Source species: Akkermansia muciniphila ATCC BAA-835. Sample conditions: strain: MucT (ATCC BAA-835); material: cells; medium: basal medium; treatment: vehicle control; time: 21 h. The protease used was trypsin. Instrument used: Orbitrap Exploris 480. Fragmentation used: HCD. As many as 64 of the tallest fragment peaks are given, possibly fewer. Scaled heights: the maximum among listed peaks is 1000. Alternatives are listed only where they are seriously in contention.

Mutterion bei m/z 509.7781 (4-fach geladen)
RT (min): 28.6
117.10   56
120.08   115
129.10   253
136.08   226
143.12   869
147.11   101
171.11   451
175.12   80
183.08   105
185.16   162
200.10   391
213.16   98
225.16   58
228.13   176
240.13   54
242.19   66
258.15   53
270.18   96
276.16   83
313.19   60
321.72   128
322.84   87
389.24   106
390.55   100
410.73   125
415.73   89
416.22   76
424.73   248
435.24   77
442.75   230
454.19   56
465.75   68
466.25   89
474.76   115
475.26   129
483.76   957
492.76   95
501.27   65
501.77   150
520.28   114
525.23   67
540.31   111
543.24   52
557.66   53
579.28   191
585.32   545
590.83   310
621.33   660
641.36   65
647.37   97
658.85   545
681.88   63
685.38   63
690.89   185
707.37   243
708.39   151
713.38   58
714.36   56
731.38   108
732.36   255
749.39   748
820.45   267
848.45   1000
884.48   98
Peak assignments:
mz,ion
175.12,y1
435.24,y8++
483.76,y9++
322.84,y9+++
540.31,y10++
590.83,y11++
647.37,y12++
690.89,y13++
543.24,b6
621.33,b19+++
474.76,y9-H2O++
475.26,y9-NH3++
681.88,y13-H2O++
454.19,b5-H2O
525.23,b6-H2O
258.15,a3
228.13,GVA internal
Interpretation: EGVADALSLTIPTGSGVHRR, probable
PTMs: none
Formula: C86H146N28O29
Calculated mass: 2035.0811 Da
Explained intensity: 26%
Source protein: Meso-diaminopimelate D-dehydrogenase (Amuc_0581, B2UPE1)
Organism: Akkermansia muciniphila
Measured neutral mass: 2035.083 Da